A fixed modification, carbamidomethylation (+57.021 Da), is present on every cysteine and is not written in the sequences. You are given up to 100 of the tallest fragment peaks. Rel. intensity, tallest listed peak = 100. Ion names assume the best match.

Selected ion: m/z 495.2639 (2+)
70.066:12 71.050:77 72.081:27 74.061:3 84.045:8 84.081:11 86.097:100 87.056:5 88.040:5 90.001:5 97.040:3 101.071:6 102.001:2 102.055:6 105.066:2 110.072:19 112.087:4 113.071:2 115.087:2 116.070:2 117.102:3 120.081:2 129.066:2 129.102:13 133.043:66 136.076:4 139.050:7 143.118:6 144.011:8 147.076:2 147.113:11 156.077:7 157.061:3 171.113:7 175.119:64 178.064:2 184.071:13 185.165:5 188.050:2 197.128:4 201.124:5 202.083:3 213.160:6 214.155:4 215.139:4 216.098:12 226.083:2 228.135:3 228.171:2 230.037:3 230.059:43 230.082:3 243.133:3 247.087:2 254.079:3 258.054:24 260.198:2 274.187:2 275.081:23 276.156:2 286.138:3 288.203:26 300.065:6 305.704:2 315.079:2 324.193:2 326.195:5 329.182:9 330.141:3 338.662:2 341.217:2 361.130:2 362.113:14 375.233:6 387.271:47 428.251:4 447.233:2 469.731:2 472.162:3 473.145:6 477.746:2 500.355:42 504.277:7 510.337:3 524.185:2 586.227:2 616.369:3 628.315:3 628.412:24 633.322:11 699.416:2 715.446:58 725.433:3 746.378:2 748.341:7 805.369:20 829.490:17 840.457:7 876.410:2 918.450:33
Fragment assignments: 72.081 = Imm-V | 84.045 = Imm-Q-NH3 | 86.097 = Imm-L/I | 87.056 = Imm-N | 101.071 = Imm-Q | 112.087 = Imm-R-NH3 | 133.043 = a1 | 175.119 = y1 | 184.071 = NS-H2O internal | 185.165 = IV-CO internal | 202.083 = NS internal | 213.160 = IV internal | 216.098 = SQ internal | 247.087 = a2 | 258.054 = b2-NH3 | 275.081 = b2 | 288.203 = y2 | 329.182 = SQI internal | 330.141 = NSQ internal | 341.217 = QIV internal | 362.113 = b3 | 387.271 = y3 | 428.251 = SQIV internal | 472.162 = b4-H2O | 473.145 = b4-NH3 | 500.355 = y4 | 586.227 = b5-NH3 | 628.412 = y5 | 715.446 = y6 | 829.490 = y7
Interpretation: CNSQIVIR
Probability correct: 99%
Runners-up: -
Modifications: only the fixed ones
Chemical formula: C40H72N14O13S
Calculated mass: 988.5124 Da
Bond coverage: 7 of 7
Precursor neutral mass: 988.513 Da
Termini: one end was not made by the enzyme

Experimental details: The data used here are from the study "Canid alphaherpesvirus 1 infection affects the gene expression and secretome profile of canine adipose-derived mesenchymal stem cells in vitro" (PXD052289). Species sampled: Canis lupus familiaris. Experimental condition: material: secretome (conditioned medium) of adipose-derived mesenchymal stem cells; medium: DMEM low glucose. The digest was prepared with trypsin. Spectra from Q Exactive Plus.